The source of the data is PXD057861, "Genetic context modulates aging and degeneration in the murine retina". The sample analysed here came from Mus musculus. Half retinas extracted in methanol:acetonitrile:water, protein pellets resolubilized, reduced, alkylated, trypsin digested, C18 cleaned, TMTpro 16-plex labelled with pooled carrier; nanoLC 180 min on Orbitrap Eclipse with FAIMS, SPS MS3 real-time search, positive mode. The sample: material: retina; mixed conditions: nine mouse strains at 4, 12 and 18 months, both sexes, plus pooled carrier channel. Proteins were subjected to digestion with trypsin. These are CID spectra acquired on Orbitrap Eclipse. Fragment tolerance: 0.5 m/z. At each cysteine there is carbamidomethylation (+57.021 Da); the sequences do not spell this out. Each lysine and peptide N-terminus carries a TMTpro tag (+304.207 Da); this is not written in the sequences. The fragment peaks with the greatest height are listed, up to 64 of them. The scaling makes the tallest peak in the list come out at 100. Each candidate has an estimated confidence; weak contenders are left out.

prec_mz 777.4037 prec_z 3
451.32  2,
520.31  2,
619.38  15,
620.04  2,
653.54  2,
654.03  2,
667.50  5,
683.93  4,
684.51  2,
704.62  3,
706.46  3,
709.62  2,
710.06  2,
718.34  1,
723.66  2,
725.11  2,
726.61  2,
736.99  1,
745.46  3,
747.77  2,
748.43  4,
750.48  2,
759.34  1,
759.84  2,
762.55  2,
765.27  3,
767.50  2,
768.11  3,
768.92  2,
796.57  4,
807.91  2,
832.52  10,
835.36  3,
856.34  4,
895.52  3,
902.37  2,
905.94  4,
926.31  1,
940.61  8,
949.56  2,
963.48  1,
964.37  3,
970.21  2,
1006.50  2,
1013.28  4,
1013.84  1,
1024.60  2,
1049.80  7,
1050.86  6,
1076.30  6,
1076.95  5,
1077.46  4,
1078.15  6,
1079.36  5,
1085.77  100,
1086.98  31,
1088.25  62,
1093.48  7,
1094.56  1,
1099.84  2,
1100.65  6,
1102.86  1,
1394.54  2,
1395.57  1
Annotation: 619.38 is b3 or y8++, 832.52 is b12++, 940.61 is b14++, 1093.48 is b7, 667.50 is y3, 905.94 is y13++, 796.57 is y4, 683.93 is y9++, 748.43 is y10++, 768.11 is b11++, 964.37 is b6, 895.52 is y5, 835.36 is b5, 706.46 is b4, 970.21 is y14++, 520.31 is b2, 1094.56 is b7 isotope
Putative IDs:
#1 SQVSEEEGREVESEK (very high)
Modifications: only the fixed ones | Calculated mass: 2329.1894 Da | Explained intensity: 21% | Cleavages seen: 10 of 14 | Stretches of unproven order: V3-S4, G8-E10, S13-E14